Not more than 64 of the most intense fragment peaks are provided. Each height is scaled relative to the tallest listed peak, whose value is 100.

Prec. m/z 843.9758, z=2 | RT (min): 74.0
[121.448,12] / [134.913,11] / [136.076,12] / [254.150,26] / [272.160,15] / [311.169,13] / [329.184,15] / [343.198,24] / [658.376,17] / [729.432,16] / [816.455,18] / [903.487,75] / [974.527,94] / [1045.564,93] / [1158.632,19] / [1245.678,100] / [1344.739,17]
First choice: LSAAVSLAASSAGVDVIR
ID confidence: 0.99
Alternatives: none close
Chemical formula: C72H127N21O25
Mass error: +3.5 ppm
Labelled peaks: y7 at 729.432 | y8 at 816.455 | y9 at 903.487 | y10 at 974.527 | y11 at 1045.564 | y13 at 1245.678 | y14 at 1344.739 | b3 at 272.160 | b4 at 343.198 | b3-H2O at 254.150 | internal SAAV at 329.184

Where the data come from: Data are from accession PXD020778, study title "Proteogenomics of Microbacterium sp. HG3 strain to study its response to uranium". Source organism: Microbacterium sp. Sample details: strain: HG3. The digestion used trypsin. The instrument was Q Exactive HF.